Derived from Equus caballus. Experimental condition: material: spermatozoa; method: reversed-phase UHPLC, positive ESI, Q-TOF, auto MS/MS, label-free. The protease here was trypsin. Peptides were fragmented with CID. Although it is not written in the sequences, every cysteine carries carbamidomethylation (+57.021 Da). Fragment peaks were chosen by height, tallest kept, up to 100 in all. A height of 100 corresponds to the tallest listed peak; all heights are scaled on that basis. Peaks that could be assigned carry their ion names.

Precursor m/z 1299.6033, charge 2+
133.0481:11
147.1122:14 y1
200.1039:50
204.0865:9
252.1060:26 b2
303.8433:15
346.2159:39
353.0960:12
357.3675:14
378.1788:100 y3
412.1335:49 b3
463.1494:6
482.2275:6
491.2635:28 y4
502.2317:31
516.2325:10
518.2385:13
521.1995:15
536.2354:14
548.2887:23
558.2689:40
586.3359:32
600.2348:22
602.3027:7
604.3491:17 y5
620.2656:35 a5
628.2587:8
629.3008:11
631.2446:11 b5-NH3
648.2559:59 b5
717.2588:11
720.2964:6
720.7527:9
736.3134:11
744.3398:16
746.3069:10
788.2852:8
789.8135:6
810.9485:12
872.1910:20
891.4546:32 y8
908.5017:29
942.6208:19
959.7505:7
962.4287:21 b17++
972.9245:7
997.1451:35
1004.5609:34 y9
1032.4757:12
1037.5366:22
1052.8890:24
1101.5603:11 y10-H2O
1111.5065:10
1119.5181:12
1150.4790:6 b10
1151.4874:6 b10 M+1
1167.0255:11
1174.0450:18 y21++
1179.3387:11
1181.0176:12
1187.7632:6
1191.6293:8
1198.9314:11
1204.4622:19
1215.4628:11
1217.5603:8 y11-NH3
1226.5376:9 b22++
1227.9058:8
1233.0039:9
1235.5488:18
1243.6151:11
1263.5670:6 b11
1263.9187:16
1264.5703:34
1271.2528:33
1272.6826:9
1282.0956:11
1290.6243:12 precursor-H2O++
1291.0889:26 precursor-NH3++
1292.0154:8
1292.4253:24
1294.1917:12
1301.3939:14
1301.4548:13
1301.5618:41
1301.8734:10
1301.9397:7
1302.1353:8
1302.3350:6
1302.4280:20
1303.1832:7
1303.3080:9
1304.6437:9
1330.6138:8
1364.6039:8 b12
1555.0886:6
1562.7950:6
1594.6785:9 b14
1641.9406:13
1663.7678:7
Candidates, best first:
1. NHCHVACSALLTDDLTDAIICAK (prob. 0.99)
Mods: only the fixed ones; Monoisotopic mass: 2597.2036 Da; Mass error: -4.5 ppm; Share of listed intensity explained: 32%; Backbone bonds with an ion: 13 of 22; From protein: Lysozyme D1 (LOC100055156, F7DXW1); Protein positions: 96-118; Neutral mass: 2597.192 Da; Residues whose order the peaks leave open: N1-H2, H4-V5, A6-L10, T16-D17, C21-A22